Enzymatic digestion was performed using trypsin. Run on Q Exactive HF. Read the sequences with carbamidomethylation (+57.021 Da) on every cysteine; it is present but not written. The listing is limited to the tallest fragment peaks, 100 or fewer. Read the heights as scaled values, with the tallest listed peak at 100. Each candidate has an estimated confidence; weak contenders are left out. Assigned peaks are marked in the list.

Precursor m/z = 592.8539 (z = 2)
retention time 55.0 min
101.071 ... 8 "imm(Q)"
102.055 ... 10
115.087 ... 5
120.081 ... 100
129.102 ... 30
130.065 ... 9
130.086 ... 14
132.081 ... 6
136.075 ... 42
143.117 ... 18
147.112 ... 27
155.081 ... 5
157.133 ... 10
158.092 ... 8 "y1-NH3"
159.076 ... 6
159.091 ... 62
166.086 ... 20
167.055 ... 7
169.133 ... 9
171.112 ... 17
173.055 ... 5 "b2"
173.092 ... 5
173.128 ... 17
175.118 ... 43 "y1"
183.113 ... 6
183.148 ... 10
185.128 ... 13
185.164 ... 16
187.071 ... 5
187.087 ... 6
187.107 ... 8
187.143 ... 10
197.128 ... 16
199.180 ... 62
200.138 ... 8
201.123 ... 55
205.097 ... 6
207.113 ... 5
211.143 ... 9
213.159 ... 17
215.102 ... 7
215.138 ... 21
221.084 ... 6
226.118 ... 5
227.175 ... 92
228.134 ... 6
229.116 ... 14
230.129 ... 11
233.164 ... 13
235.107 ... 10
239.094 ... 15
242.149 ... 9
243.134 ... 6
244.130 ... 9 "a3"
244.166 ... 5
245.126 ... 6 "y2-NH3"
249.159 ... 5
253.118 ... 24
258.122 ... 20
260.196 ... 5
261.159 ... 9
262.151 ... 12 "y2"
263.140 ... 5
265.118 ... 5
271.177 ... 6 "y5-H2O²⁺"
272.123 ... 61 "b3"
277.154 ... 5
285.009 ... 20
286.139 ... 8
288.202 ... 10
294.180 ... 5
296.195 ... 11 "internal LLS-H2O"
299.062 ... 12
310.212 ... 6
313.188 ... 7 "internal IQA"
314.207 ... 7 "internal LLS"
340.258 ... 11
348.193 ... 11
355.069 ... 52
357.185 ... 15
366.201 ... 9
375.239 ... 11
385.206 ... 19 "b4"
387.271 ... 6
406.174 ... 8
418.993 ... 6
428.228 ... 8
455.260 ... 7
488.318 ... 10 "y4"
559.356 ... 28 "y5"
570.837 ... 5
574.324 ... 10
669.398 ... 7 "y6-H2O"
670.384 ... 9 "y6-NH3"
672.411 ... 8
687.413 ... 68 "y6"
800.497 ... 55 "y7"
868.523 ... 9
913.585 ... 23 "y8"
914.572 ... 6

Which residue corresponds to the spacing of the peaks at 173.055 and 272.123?
It works out to 99.068, which fits valine (V) (residue mass 99.068).

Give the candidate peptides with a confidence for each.
GDVLIQALLSR 99%

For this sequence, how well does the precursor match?
That is an error of +0.7 ppm, since the calculated m/z is 592.8535.